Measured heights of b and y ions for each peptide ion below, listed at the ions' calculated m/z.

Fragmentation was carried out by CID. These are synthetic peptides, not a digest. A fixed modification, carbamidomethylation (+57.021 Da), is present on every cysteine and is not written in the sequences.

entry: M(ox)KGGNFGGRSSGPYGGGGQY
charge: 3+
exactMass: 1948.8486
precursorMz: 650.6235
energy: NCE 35
mass Int. Annotation
310.140 0.01 y2
367.161 0.02 y3
424.183 0.01 y4
461.222 0.04 b9++
481.204 0.03 y5
504.223 0.04 b5
538.226 0.10 y6
548.254 0.14 b11++
576.764 0.06 b12++
593.268 0.03 y12++
625.291 0.02 b13++
706.822 0.32 b14++
723.823 0.01 y15++
735.333 0.10 b15++
763.844 0.19 b16++
792.355 0.24 b17++
798.342 0.03 y8
820.865 0.19 b18++
837.866 0.02 y18++
855.363 0.03 y9
884.895 1.00 b19++
942.395 0.01 y10
$$$$

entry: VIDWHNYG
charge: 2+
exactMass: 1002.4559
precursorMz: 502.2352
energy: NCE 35
mass Int. Annotation
213.160 0.24 b2
239.103 0.02 y2
328.187 0.05 b3
396.159 0.01 y6++
452.701 0.04 y7++
464.719 0.14 b7++
490.204 0.04 y4
651.325 0.02 b5
676.284 0.08 y5
765.368 0.03 b6
791.311 1.00 y6
904.395 0.05 y7
$$$$

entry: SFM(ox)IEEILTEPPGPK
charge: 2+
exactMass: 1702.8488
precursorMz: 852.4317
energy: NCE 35
mass Int. Annotation
301.187 0.02 y3
382.143 0.02 b3
398.240 0.04 y4
495.293 1.00 y5
624.335 0.22 y6
725.383 0.24 y7
735.381 0.07 y13++
753.312 0.04 b6
808.916 0.01 y14++
838.467 0.15 y8
866.396 0.06 b7
951.551 0.05 y9
979.480 0.17 b8
1080.594 0.18 y10
1209.636 0.36 y11
1322.720 0.02 y12
$$$$

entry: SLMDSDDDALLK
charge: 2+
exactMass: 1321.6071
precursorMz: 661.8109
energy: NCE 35
mass Int. Annotation
201.123 0.08 b2
260.197 0.05 y2
332.164 0.06 b3
373.281 0.04 y3
444.318 0.04 y4
447.191 0.12 b4
534.223 0.07 b5
559.345 0.03 y5
561.753 1.00 y10++
618.295 0.02 y11++
649.250 0.05 b6
674.372 0.08 y6
764.277 0.03 b7
789.399 0.16 y7
876.431 0.39 y8
879.304 0.03 b8
950.341 0.03 b9
991.458 0.76 y9
1063.425 0.08 b10
1122.498 0.71 y10
1176.509 0.12 b11
$$$$

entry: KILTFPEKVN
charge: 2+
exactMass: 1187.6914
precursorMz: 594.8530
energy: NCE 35
mass Int. Annotation
242.186 0.05 b2
360.224 0.80 y3
474.263 0.01 y8++
479.292 0.02 b8++
528.826 0.16 b9++
530.805 0.03 y9++
586.320 0.86 y5
829.482 1.00 b7
947.520 0.51 y8
1056.645 0.01 b9
1060.604 0.21 y9
$$$$

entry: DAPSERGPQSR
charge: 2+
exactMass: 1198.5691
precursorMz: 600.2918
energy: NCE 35
mass Int. Annotation
350.696 0.04 y6++
507.260 0.04 y9++
542.778 1.00 y10++
544.284 0.02 y5
$$$$